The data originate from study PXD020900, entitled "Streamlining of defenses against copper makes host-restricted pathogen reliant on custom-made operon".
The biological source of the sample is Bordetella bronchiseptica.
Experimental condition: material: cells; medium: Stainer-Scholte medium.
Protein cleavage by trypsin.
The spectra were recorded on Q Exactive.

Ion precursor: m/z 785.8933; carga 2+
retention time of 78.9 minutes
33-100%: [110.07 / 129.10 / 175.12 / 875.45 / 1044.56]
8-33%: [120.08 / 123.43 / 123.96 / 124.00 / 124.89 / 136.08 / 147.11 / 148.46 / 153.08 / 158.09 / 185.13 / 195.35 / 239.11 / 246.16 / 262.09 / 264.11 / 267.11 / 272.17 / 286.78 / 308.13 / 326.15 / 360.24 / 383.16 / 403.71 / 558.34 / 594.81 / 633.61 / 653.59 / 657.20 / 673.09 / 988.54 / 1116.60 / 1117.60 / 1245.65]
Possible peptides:
1. STHEQLTTDLAQAR - 0.99
Molecular formula: C64H107N21O25
Theoretical neutral mass: 1569.7747 Da
Precursor error: -1.7 ppm
Matched intensity: 48%
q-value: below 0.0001
Source protein: N-acetyltransferase YedL (L490_3927, A0ABR4RB21)
Observed mass: 1569.772 Da
Residues whose order the peaks leave open: S1-H3, T7-D9, L10-Q12
Annotation: H immonium at 110.07, y(1)-17 at 158.09, y(1) at 175.12, internal LA at 185.13, internal TH at 239.11, y(2) at 246.16, internal HE at 267.11, b(3)-18 at 308.13, b(3) at 326.15, y(5) at 558.34, y(8) at 875.45, y(9) at 988.54, y(10) at 1116.60, y(11) at 1245.65